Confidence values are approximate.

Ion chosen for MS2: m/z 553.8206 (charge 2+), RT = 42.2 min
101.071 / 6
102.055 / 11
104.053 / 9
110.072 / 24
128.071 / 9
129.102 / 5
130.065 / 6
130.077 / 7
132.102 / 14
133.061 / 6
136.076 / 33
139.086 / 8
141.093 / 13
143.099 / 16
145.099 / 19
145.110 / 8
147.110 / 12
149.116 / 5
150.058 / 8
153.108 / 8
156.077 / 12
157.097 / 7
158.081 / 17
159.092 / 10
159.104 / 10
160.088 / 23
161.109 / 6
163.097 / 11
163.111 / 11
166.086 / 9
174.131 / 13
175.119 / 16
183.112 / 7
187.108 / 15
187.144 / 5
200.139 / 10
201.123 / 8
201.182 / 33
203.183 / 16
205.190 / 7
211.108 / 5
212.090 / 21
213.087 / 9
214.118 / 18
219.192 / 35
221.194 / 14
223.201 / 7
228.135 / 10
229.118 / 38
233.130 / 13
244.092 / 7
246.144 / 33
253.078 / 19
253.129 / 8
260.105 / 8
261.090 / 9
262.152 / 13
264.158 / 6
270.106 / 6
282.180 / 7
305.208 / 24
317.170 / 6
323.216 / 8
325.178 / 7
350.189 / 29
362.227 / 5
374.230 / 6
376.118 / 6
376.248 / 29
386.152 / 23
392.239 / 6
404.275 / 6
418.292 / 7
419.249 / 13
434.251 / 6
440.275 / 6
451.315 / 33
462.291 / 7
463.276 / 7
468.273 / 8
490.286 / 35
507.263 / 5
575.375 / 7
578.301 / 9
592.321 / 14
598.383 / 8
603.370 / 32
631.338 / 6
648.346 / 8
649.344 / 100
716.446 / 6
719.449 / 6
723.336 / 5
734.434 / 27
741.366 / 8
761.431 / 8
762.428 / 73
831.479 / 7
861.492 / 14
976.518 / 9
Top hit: [iTRAQ8plex]-ASEGIVNL, almost certain
PTMs: an iTRAQ 8-plex tag on the N-terminus
Formula: C41[13C]7H83N12[15N]O16
Share of listed intensity explained: 27%
Bonds covered: 7 of 7
Order not shown by the fragments: none
Marked peaks: imm. E 102.06 | y1 132.10 | y2-18 228.14 | y2-17 229.12 | y2 246.14 | b1 376.25 | b2 463.28 | b3 592.32 | b4-18 631.34 | b4 649.34 | a5 734.43 | b5 762.43 | b6 861.49

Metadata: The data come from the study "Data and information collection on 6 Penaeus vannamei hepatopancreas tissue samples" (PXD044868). Sample from Penaeus vannamei. Peptides were generated by digestion with trypsin. Spectra from Q Exactive HF.